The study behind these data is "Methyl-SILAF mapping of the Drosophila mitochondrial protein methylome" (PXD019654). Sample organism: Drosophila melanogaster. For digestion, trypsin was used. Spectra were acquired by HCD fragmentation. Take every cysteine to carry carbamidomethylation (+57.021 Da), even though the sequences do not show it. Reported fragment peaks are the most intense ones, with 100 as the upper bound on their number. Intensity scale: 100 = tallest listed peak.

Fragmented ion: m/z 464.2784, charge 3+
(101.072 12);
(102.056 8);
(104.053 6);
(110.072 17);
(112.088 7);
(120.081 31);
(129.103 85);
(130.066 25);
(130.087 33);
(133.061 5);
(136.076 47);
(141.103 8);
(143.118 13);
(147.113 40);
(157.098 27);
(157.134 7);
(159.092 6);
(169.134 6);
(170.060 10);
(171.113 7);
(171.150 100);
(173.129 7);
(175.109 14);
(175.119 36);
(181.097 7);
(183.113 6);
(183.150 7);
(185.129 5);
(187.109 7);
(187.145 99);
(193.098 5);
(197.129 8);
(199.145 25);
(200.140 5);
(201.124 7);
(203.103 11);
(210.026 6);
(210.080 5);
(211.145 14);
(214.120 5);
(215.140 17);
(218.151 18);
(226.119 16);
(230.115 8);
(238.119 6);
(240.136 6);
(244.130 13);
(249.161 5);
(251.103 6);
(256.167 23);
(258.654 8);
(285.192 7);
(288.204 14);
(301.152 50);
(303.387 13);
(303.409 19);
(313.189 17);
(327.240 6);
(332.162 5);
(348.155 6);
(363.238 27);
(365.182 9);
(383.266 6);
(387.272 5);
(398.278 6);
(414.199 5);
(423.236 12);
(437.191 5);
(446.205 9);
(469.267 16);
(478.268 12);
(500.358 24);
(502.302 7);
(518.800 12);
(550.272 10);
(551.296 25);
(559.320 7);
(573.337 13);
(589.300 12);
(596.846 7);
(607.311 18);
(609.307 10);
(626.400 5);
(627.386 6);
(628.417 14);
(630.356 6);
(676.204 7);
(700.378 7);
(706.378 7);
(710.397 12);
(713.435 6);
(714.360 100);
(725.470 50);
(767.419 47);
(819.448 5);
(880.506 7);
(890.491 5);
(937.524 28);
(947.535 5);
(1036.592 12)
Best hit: VVGVVGIGHANGIAK (confident, 99%)
Mods: none
Molecular formula: C62H107N19O17
Mass error: +3.0 ppm
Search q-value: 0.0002
Neutral mass: 1389.813 Da
Explained peaks: 110.072 [imm(H)]; 129.103 [y1-H2O]; 130.087 [y1-NH3]; 147.113 [y1]; 171.150 [a2]; 199.145 [b2]; 200.140 [y2-H2O]; 201.124 [y2-NH3]; 218.151 [y2]; 256.167 [b3]; 313.189 [int. GVVG]; 469.267 [y10++]; 502.302 [y5]; 518.800 [y11++]; 573.337 [y6]; 596.846 [y13++]; 710.397 [y7]; 767.419 [y8]; 880.506 [y9]; 937.524 [y10]; 1036.592 [y11]
Another precursor seems to contribute: TLYQTFR, charge 2, m/z 464.75; its peaks: 175.119 [y1]; 215.140 [b2]; 423.236 [y3]; 551.296 [y4]; 607.311 [b5]; 714.360 [y5]